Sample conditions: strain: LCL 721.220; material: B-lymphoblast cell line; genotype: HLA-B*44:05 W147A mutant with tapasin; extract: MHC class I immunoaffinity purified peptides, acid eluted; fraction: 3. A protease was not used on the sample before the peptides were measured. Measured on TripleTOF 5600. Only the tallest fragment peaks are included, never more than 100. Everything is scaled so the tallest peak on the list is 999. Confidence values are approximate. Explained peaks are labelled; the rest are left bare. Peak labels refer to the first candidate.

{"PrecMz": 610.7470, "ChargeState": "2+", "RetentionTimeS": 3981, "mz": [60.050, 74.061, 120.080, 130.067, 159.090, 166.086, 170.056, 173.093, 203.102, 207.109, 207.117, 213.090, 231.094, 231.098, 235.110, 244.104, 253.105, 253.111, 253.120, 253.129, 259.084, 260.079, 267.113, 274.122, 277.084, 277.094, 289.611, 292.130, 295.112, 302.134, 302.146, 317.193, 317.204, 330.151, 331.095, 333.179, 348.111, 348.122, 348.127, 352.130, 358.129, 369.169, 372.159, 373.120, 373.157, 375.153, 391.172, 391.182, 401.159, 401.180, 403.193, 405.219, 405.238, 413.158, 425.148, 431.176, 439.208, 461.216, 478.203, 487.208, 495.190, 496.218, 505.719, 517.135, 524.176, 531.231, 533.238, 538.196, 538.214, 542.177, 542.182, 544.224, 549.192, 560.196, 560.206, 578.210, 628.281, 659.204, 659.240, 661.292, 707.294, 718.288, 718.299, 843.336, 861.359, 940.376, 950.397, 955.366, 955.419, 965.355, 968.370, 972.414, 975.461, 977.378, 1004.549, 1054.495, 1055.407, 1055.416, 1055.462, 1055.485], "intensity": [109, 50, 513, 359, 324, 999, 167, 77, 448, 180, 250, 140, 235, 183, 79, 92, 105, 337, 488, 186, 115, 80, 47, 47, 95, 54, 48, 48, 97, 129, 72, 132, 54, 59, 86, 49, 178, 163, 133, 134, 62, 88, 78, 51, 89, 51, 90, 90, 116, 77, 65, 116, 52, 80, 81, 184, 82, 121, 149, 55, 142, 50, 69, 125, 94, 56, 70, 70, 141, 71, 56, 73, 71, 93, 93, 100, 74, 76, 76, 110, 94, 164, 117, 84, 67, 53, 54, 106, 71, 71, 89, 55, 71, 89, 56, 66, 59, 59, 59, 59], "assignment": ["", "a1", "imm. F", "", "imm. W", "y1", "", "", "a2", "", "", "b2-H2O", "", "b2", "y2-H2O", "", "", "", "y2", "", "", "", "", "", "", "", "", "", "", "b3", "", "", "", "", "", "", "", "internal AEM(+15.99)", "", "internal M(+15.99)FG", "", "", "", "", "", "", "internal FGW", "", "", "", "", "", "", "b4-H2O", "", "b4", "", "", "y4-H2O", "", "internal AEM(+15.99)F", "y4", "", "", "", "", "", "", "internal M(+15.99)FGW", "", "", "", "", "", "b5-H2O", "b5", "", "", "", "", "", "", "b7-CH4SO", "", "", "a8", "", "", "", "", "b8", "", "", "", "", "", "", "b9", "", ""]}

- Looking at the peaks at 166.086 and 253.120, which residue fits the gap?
  A residue mass of 87.032, that of serine (S), matches the observed gap of 87.034.

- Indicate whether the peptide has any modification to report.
  Yes, the following: oxidation on M5.

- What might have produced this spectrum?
  TEAEM(+15.99)FGWSF (0.99)